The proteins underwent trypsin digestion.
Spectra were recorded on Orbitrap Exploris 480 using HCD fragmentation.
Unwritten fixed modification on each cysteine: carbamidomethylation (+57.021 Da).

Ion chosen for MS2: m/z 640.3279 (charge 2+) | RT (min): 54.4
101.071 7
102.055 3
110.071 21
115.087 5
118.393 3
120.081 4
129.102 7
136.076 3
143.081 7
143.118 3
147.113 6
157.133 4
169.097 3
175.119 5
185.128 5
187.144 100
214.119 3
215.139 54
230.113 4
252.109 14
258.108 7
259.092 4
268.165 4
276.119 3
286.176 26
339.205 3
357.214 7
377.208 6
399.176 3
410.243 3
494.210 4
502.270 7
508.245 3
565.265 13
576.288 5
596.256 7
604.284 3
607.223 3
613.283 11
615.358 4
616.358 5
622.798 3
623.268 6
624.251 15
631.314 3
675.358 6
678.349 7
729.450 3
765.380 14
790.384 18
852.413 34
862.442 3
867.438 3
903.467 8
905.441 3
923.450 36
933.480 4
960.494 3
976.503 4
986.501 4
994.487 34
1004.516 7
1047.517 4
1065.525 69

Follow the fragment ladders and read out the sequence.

The precursor, m/z 640.3279 with charge state 2+, has neutral mass 1278.641 Da.

The y ions, taken from the C-terminus, build up from water plus a proton (19.018):
y1 147.113: +128.095 = K
y 508.245: +361.132 = a stretch that the mass alone does not identify
y 565.265: +57.020 = G
y 678.349: +113.084 = L/I
y 765.380: +87.031 = S
y 852.413: +87.033 = S
y 923.450: +71.037 = A
y 994.487: +71.037 = A
y 1065.525: +71.038 = A
The last y ion falls 214.12 short of MH+, which corresponds to a gap that fits L/I + T (order open)

b ladder (N-terminus first), start = proton (1.007):
b2 215.139: +214.132 = a gap that fits L/I + T (order open)
b3 286.176: +71.037 = A
b4 357.214: +71.038 = A
b 903.467: +546.253 = a stretch that the mass alone does not identify
b 1004.516: +101.049 = T
What is left from the last b ion to MH+ less water: 257.12 = a gap that fits A + W, or E + K (order open)

Between the cleavages of b 903.467 and y 508.245, by the precursor mass: 131.06 = M
Between the cleavages of b 1004.516 and y 147.113, by the precursor mass: 129.03 = E

So far the sequence reads [214.132 Da]AAASSLGMTEK, with masses in place of the unread parts. L = Leu or Ile.

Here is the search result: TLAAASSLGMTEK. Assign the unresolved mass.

TL weighs 214.132, for the gap of 214.132.
Total: 1278.649 Da calculated, 1278.641 Da from the precursor.

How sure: high, 90%
Matched peaks: 102.055: E immonium, 115.087: int AA-CO, 129.102: y1-H2O+, 143.081: int AA, 147.113: y1+, 157.133: int LA-CO, 185.128: int LA, 187.144: a2+, 214.119: int AAA, 215.139: b2+, 230.113: int AAS, 268.165: b3-H2O+, 286.176: b3+, 339.205: b4-H2O+, 357.214: b4+, 410.243: b5-H2O+, 508.245: y4+, 565.265: y5+, 678.349: y6+, 765.380: y7+, 852.413: y8+, 903.467: b10+, 905.441: y9-H2O+, 923.450: y9+, 986.501: b11-H2O+, 994.487: y10+, 1004.516: b11+, 1047.517: y11-H2O+, 1065.525: y11+